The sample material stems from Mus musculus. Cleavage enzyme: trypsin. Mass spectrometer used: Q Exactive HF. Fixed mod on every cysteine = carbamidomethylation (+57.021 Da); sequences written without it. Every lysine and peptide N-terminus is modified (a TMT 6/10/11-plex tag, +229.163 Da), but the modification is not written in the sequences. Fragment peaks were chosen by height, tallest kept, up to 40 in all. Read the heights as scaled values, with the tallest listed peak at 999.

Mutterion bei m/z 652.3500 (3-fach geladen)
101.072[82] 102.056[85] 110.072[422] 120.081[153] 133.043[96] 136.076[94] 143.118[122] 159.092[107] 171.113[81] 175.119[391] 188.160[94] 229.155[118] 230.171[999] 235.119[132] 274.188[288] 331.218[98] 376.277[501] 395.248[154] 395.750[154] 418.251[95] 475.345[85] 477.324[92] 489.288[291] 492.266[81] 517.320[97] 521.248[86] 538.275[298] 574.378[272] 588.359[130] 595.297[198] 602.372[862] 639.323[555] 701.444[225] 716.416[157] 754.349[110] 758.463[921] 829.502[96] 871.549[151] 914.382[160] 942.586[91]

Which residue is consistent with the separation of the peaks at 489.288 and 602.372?
The observed gap, 113.084, agrees with the residue mass of leucine or isoleucine (L/I), 113.084.

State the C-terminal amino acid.
Arginine [R].

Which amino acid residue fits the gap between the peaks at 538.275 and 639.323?
The step is 101.048; threonine (T) has residue mass 101.048 and matches it.

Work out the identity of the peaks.
175.119,y1
538.275,y4
639.323,y5
754.349,y6
914.382,y7
331.218,b1
489.288,b3
602.372,b4
701.444,b5
758.463,b6
871.549,b7
942.586,b8
521.248,y4-NH3
574.378,a4
143.118,int. GL-CO
171.113,int. GL
235.119,int. PH
102.056,immonium E
110.072,immonium H
133.043,immonium C(cam)
230.171,cleaved tag

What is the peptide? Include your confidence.
TTGLVGLAVCDTPHER
Assignment confidence: very high
Another precursor seems to contribute: STVAQLVK, charge 2, m/z 652.42; its peaks: y1 376.277, b2 418.251, y2 475.345, b3 517.320, b4 588.359, b5 716.416, b6 829.502